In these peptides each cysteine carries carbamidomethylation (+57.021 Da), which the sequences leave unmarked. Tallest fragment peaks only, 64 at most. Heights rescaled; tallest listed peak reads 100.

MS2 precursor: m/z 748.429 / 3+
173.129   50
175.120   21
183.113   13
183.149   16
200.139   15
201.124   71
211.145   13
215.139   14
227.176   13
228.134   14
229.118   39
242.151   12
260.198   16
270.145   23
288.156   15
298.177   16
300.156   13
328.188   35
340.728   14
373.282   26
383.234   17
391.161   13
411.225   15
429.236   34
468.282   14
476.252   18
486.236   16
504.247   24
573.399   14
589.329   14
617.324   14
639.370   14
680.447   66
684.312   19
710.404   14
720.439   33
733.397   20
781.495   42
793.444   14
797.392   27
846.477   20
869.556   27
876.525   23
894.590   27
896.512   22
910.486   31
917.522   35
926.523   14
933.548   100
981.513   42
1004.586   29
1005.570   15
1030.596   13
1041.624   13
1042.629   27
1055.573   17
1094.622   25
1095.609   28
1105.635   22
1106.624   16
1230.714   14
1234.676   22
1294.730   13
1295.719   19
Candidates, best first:
1) LDVTPLSLGIETAGGVM(ox)TVLIK [firm]
PTMs: oxidation on M17
Matched intensity: 37%
Bonds covered: 14 of 21
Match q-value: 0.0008
Taxon: Homo sapiens
Termini: one end was not made by the enzyme
Labelled peaks:
201.124	a2
229.118	b2
260.198	y2
298.177	int VTP
300.156	int GIE
328.188	b3
373.282	y3
411.225	b4-H2O
429.236	b4
468.282	int PLSLG
573.399	y5
639.370	b6
720.439	y6
876.525	y8
896.512	b9
933.548	y9
1004.586	y10
1105.635	y11
1234.676	y12

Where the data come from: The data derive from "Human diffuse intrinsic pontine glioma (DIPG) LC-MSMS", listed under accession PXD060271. Species of origin: Homo sapiens. Sample details: material: cells; extract: anti-Flag immunoprecipitation. Proteins were digested with trypsin. Mass spectrometer: Q Exactive HF. Fragmentation method: HCD.